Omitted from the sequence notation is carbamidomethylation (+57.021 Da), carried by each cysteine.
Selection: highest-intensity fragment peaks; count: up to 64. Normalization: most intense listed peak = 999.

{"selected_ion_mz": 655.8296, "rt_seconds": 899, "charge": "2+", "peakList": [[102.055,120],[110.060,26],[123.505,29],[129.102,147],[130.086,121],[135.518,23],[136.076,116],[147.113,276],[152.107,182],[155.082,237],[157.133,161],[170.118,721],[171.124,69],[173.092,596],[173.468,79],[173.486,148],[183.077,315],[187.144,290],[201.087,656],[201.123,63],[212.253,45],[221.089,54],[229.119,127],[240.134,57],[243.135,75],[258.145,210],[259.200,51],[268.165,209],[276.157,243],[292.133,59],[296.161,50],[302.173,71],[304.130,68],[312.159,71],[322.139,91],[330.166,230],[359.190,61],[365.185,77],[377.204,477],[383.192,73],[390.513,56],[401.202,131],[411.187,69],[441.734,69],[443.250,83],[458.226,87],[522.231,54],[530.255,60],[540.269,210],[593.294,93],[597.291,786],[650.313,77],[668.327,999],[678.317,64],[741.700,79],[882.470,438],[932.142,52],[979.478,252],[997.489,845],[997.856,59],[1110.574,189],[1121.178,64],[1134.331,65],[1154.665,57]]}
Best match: EAIDK(+86.04)AGYTEK
Estimated confidence: 90%
Molecular formula: C57H91N13O22 | Calculated mass: 1309.6402 Da | Precursor error: +3.4 ppm | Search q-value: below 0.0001 | Order not shown by the fragments: E1-A2
Assignments: 147.113: y1; 276.157: y2; 377.204: y3; 540.269: y4; 597.291: y5; 668.327: y6; 441.734: y7++; 997.489: y8; 1110.574: y9; 201.087: b2; 129.102: y1-H2O; 130.086: y1-NH3; 258.145: y2-H2O; 359.190: y3-H2O; 650.313: y6-H2O; 979.478: y8-H2O; 183.077: b2-H2O; 296.161: b3-H2O; 411.187: b4-H2O; 102.055: a1; 173.092: a2; 201.123: internal ID-CO; 229.119: internal ID; 292.133: internal AGY; 302.173: internal DK(+86.04)-CO; 304.130: internal GYT-H2O; 322.139: internal GYT; 330.166: internal DK(+86.04); 401.202: internal DK(+86.04)A; 443.250: internal IDK(+86.04); 458.226: internal DK(+86.04)AG; 136.076: imm Y

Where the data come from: The sample was obtained from Mus musculus. Proteolytic enzyme: trypsin. The instrument was Q Exactive Plus, and the fragmentation method was HCD.